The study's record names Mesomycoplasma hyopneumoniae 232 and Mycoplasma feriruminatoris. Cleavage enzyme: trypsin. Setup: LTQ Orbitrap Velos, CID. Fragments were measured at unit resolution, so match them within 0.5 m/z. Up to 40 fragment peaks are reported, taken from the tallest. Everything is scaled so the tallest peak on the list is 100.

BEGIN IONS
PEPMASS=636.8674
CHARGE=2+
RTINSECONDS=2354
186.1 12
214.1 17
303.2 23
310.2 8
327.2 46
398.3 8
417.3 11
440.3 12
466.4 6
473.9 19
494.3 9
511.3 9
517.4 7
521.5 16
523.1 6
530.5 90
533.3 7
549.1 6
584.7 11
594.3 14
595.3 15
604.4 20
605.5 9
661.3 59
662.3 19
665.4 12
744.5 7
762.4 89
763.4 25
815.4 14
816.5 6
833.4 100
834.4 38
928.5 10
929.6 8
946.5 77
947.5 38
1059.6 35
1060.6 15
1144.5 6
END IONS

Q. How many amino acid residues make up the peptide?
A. The peptide has 12 residues.

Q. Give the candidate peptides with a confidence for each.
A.
  NVILATGSVDRK, probability 99%

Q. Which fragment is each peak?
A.
303.2  y2
517.4  y4
604.4  y5
661.3  y6
762.4  y7
833.4  y8
417.3  y8 2+
946.5  y9
473.9  y9 2+
1059.6  y10
530.5  y10 2+
214.1  b2
327.2  b3
440.3  b4
511.3  b5
744.5  y7-H2O
815.4  y8-H2O
928.5  y9-H2O
521.5  y10-H2O 2+
310.2  b3-NH3
494.3  b5-NH3
594.3  b6-H2O
595.3  b6-NH3
186.1  a2
605.5  y5 M+1
662.3  y6 M+1
763.4  y7 M+1
834.4  y8 M+1
947.5  y9 M+1
1060.6  y10 M+1

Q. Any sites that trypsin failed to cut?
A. Cleavage was missed after R11, for a total of 1.

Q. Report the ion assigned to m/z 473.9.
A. Peak m/z 473.9 -> y9 2+: the last 9 residues (LATGSVDRK), charge 2+.

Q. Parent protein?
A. Dihydrolipoyl dehydrogenase (pdhD, Q600F1, Mesomycoplasma hyopneumoniae), residues 290 to 301.